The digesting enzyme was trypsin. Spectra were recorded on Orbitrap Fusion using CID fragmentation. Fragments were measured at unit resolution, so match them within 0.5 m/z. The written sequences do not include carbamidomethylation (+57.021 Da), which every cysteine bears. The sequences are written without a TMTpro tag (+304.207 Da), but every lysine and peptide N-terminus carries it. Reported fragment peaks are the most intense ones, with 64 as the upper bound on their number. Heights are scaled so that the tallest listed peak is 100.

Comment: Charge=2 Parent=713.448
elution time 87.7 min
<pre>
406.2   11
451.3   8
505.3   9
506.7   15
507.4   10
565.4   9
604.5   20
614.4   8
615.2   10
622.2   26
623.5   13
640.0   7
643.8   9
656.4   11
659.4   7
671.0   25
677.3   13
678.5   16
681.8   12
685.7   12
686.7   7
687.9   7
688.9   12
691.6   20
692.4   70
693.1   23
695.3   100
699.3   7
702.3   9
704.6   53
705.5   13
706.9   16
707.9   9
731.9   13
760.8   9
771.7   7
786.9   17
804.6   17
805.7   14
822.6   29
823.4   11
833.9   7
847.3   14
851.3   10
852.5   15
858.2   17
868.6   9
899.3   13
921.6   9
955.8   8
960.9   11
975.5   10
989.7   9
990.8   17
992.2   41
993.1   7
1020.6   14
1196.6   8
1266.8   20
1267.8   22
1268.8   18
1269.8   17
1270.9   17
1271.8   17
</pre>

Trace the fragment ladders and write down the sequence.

The precursor's neutral mass is 1424.881 Da, given m/z 713.448 and charge 2+.

y series (read from the C-terminus; start 19.018, water plus a proton):
y1 451.3: +432.3 = K(+304.21)
y2 565.4: +114.1 = N
y 822.6: +257.2 = a gap, perhaps A + W, or C(+57.02) + P, or E + Q, or R + T
y 921.6: +99.0 = V
y 1020.6: +99.0 = V
From: last y ion; to: whole peptide (MH+); difference: 405.3 = T with the terminal +304.21

From the N-terminus, the b series, with one proton (1.007) as its origin:
b1 406.2: +405.2 = T with the terminal +304.21
b2 505.3: +99.1 = V
b3 604.5: +99.2 = V
b5 804.6: +200.1 = a gap, perhaps A + E, or L/I + S, or T + V
b7 975.5: +170.9 = a gap, perhaps G + N
From the final b ion to the whole peptide (MH+ minus water): 432.4 = K(+304.21)

From b 804.6, y 565.4 and the neutral mass: 56.9 = G

Together the steps give TVV<gap 200.1>GNK, with each open stretch written as its mass.

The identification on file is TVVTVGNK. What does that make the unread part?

200.1 = TV (calculated 200.116)
Its calculated mass is 1424.885 Da, and the precursor gives 1424.881.

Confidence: 0.99
Annotation: 704.6 [precursor-H2O 2+], 822.6 [y5], 604.5 [b3], 804.6 [b5], 1020.6 [y7], 406.2 [b1], 975.5 [b7], 565.4 [y2], 921.6 [y6], 505.3 [b2], 451.3 [y1]